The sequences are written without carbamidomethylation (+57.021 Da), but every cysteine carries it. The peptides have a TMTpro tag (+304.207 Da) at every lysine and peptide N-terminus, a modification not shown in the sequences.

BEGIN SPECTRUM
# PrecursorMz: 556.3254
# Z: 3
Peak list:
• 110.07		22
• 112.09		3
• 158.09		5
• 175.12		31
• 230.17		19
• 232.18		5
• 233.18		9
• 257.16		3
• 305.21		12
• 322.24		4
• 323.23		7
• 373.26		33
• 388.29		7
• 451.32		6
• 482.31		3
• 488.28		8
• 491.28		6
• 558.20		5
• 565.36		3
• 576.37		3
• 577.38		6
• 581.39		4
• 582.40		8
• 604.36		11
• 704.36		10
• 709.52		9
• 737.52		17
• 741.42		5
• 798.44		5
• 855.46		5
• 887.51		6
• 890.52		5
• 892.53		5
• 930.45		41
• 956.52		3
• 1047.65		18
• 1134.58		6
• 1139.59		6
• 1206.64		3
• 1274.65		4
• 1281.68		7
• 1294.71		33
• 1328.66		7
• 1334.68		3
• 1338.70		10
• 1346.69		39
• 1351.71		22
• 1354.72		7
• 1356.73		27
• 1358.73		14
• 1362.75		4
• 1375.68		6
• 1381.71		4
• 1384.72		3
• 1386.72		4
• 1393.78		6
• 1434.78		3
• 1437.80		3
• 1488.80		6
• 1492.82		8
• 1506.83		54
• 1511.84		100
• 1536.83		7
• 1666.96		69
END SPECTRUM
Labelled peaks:
175.12 y1
373.26 y3
488.28 y4
704.36 y6
930.45 y8
737.52 b1
482.31 b3^2+
1294.71 b6
1393.78 b7
158.09 y1-NH3
257.16 y2-NH3
709.52 a1
1666.96 parent
558.20 int PESED
112.09 Imm-R-NH3
305.21 intact tag
Assignment: KPESEDVVR
Estimated confidence: 99%
Chemical formula: C60[13C]14H125N15[15N]4O23
Bonds covered: 6 of 8
Organism: Python bivittatus
Measured neutral mass: 1665.954 Da

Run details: The biological source of the sample is Python bivittatus. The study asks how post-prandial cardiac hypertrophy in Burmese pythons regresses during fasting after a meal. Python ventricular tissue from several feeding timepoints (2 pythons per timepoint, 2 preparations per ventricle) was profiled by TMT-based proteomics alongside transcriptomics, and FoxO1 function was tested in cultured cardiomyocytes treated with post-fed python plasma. Recorded for this sample: material: heart ventricle tissue; mixed: pooled feeding timepoints (TMT multiplex). The sample was digested using trypsin. Acquisition was done on Q Exactive HF-X. Peaks come from MaxQuant's processed lists, in which most multiply charged fragments are given as 1+.